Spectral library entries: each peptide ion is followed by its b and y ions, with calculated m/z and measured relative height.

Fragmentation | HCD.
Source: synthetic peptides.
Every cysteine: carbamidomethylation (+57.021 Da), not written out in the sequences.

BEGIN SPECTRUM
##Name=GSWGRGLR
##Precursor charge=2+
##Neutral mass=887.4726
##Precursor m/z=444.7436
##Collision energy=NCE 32
|peak_mz|Relative|Ion|
|:---|:---|:---|
|145.061|269|b2|
|175.119|999|y1|
|251.166|38|y4 2+|
|279.677|58|y5 2+|
|288.203|58|y2|
|331.140|38|b3|
|345.224|384|y3|
|372.717|307|y6 2+|
|416.233|154|y7 2+|
|544.263|135|b5|
|558.347|77|y5|
|601.284|135|b6|
|714.368|384|b7|
|744.426|38|y6|
END SPECTRUM

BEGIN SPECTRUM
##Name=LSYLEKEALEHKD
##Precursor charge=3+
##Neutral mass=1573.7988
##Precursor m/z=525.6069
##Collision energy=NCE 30
|peak_mz|Relative|Ion|
|:---|:---|:---|
|134.045|70|y1|
|201.123|190|b2|
|262.140|120|y2|
|356.685|40|y6 2+|
|364.187|70|b3|
|399.199|110|y3|
|485.254|60|y8 2+|
|528.241|60|y4|
|549.775|140|y9 2+|
|606.313|320|b5|
|641.325|60|y5|
|687.849|629|y11 2+|
|712.362|60|y6|
|731.365|999|y12 2+|
|841.405|70|y7|
|863.451|30|b7|
|934.488|20|b8|
|969.500|60|y8|
|1098.543|50|y9|
END SPECTRUM

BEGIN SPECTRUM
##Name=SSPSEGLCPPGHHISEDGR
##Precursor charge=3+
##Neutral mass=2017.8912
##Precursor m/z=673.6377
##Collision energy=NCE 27
|peak_mz|Relative|Ion|
|:---|:---|:---|
|175.071|86|b2|
|232.140|285|y2|
|407.196|86|y7 2+|
|552.763|114|y10 2+|
|563.242|86|y5|
|601.289|999|y11 2+|
|658.304|86|b7|
|681.304|428|y12 2+|
|737.846|143|y13 2+|
|766.357|571|y14 2+|
|830.878|342|y15 2+|
|874.394|685|y16 2+|
|922.921|228|y17 2+|
|1201.571|114|y11|
END SPECTRUM

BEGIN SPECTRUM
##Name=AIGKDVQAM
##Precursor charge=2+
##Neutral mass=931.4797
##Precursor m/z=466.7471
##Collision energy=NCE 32
|peak_mz|Relative|Ion|
|:---|:---|:---|
|150.058|999|y1|
|185.128|220|b2|
|221.095|390|y2|
|242.150|10|b3|
|349.154|60|y3|
|356.703|20|b7 2+|
|370.245|20|b4|
|485.272|100|b5|
|584.340|180|b6|
|691.344|20|y6|
|712.399|190|b7|
|748.366|400|y7|
|783.436|60|b8|
END SPECTRUM

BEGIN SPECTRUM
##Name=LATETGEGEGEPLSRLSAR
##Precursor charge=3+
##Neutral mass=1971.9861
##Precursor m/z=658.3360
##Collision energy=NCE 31
|peak_mz|Relative|Ion|
|:---|:---|:---|
|175.119|40|y1|
|185.128|230|b2|
|286.176|70|b3|
|415.219|20|b4|
|450.275|170|y8 2+|
|516.266|10|b5|
|543.307|240|y10 2+|
|607.828|50|y11 2+|
|636.339|500|y12 2+|
|700.860|170|y13 2+|
|729.371|779|y14 2+|
|779.895|999|y15 2+|
|844.416|380|y16 2+|
|864.426|10|b17 2+|
|894.940|699|y17 2+|
|899.542|20|y8|
|899.945|20|b18 2+|
|930.458|220|y18 2+|
END SPECTRUM

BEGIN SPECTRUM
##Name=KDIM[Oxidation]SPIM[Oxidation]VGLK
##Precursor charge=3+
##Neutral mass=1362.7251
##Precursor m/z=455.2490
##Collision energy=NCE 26
|peak_mz|Relative|Ion|
|:---|:---|:---|
|147.113|120|y1|
|244.129|30|b2|
|252.628|230|b4 2+|
|260.197|40|y2|
|296.144|100|b5 2+|
|317.218|200|y3|
|344.670|110|b6 2+|
|357.213|210|b3|
|387.233|559|y7 2+|
|416.287|390|y4|
|474.730|80|b8 2+|
|504.249|230|b4|
|524.264|80|b9 2+|
|563.322|999|y5|
|591.281|609|b5|
|676.406|290|y6|
|688.333|90|b6|
|773.459|470|y7|
|801.417|160|b7|
|948.453|40|b8|
END SPECTRUM

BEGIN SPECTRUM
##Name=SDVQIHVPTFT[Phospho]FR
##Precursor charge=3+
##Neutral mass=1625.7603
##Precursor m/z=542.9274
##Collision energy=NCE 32
|peak_mz|Relative|Ion|
|:---|:---|:---|
|175.119|330|y1|
|203.066|999|b2|
|302.135|150|b3|
|322.187|609|y2|
|424.689|270|y6 2+|
|430.193|230|b4|
|542.752|490|y8 2+|
|663.324|100|y10 2+|
|680.336|310|b6|
|712.858|270|y11 2+|
|770.371|110|y12 2+|
|779.405|140|b7|
|848.370|789|y6|
|947.439|190|y7|
|1084.498|70|y8|
END SPECTRUM

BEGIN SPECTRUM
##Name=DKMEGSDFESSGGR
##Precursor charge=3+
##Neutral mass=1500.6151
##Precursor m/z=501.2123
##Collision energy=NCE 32
|peak_mz|Relative|Ion|
|:---|:---|:---|
|175.119|90|y1|
|188.601|40|y4 2+|
|232.117|30|y5 2+|
|232.140|40|y2|
|244.129|70|b2|
|289.162|280|y3|
|370.172|20|y7 2+|
|375.170|60|b3|
|376.194|360|y4|
|382.150|20|b7 2+|
|463.226|999|y5|
|504.212|80|b4|
|561.234|30|b5|
|592.269|360|y6|
|648.266|60|b6|
|739.337|60|y7|
|763.293|400|b7|
|854.364|10|y8|
|910.361|100|b8|
|1039.404|20|b9|
END SPECTRUM